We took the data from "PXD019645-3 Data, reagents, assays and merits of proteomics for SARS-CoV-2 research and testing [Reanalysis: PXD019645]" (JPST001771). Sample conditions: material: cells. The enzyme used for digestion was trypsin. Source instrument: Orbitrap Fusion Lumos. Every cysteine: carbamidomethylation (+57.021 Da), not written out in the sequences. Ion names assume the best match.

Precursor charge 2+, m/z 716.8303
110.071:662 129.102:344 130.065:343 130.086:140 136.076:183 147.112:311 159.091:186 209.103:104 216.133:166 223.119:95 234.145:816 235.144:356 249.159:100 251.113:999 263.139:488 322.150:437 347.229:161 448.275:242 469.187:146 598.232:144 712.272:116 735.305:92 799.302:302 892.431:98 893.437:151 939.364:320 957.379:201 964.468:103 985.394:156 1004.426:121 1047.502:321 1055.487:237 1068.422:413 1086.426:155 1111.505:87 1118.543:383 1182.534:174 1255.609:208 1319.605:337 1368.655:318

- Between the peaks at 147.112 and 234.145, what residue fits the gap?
  The difference is 87.033, which corresponds to serine (S), residue mass 87.032.

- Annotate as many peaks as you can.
  - y1 +K, 147.112
- y2 +S, 234.145
- y3 +I, 347.229
- y4 +T, 448.275
- y8, 964.468
- y9 +M[Oxidation], 1111.505
- y10 +A, 1182.534
- y11 +H, 1319.605
- b2 +[Acetyl]-AH, 251.113
- b3 +A, 322.150
- b4 +M[Oxidation], 469.187
- b5 +E, 598.232
- b6 +N, 712.272
- b7 +S, 799.302
- b8 +W, 985.394
- b9 +T, 1086.426
- y1-H2O, 129.102
- y1-NH3, 130.086
- y2-H2O, 216.133
- y9-CH4SO, 1047.502
- y10-CH4SO, 1118.543
- y11-CH4SO, 1255.609
- b7-CH4SO, 735.305
- b9-H2O, 1068.422
- a2, 223.119
- int HA, 209.103
- imm. H, 110.071
- imm. W, 159.091

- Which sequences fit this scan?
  {"[Acetyl]-AHAM[Oxidation]ENSWTISK": "99%"}

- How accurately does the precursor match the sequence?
  Calc. m/z 716.8299, error +0.5 ppm.

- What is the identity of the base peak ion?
  m/z 251.113 = b2; the first 2 residues (AH), charge 1+.

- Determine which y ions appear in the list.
  y1, y2, y3, y4, y8, y9, y10 and y11.